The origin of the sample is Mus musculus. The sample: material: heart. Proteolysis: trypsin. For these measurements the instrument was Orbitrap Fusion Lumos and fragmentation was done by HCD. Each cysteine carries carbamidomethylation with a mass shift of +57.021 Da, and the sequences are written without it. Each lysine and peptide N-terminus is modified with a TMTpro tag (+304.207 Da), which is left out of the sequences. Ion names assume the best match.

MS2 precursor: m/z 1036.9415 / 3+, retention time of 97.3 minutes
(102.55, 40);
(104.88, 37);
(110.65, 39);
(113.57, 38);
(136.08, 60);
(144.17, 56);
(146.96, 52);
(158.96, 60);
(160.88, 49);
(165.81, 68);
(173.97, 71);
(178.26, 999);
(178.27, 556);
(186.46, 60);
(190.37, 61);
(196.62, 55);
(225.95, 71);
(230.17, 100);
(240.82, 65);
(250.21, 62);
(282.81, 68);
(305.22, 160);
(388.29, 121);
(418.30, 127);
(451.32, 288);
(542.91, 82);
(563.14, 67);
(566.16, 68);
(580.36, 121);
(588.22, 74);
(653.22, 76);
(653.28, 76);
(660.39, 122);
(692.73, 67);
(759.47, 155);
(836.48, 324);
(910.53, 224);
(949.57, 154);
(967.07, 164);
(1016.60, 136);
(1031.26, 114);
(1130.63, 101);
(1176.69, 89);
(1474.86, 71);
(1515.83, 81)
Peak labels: y1 at 451.32, y2 at 580.36, y5 at 836.48, y6 at 949.57, y8 at 1176.69, b1 at 418.30, b3 at 660.39, b4 at 759.47, b7 at 1130.63, b10^2+ at 910.53, b11^2+ at 967.07, b12^2+ at 1016.60, parent-NH3^3+ at 1031.26, intact tag at 305.22
Suggested sequence: LNQVLEEEQKLVQLGQAEK - 0.99
Precursor error: +0.5 ppm
Matched intensity: 40%
Backbone bonds with an ion: 11 of 18
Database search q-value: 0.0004
Protein: Ubiquinone biosynthesis protein COQ9, mitochondrial (Coq9, Q8K1Z0)
Residues whose order the peaks leave open: N2-Q3, L5-E7, E8-K10, G15-A17